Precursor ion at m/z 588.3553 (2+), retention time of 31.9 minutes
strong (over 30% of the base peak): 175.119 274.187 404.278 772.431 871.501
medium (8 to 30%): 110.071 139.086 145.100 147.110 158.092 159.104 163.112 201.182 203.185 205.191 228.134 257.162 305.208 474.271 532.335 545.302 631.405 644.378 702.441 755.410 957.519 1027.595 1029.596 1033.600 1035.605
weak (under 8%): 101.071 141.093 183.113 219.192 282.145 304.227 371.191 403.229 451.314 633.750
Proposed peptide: [+304.2054]-VQVAAEVR
Estimated confidence: almost certain, 99%
Modified residues: an iTRAQ 8-plex tag on the N-terminus
Intensity explained: 54%
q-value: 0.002
Observed mass: 1174.696 Da
Matched peaks:
y2 274.187
y1 175.119
y7 772.431
b1 404.278
y6 644.378
y5 545.302
b2 532.335
y2-17 257.162
b4 702.441
y7-17 755.410
internal QV 228.134
y1-17 158.092
b3 631.405
y4 474.271
internal VAAE 371.191
imm(Q) 101.071
y3 403.229

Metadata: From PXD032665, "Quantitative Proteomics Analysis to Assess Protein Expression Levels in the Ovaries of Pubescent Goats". This sample is of Capra hircus origin. Recorded for this sample: strain: Anhui white goat; material: ovary; itraq mix: prepubertal and pubertal ovaries. enzyme=trypsin. Which instrument? Q Exactive HF.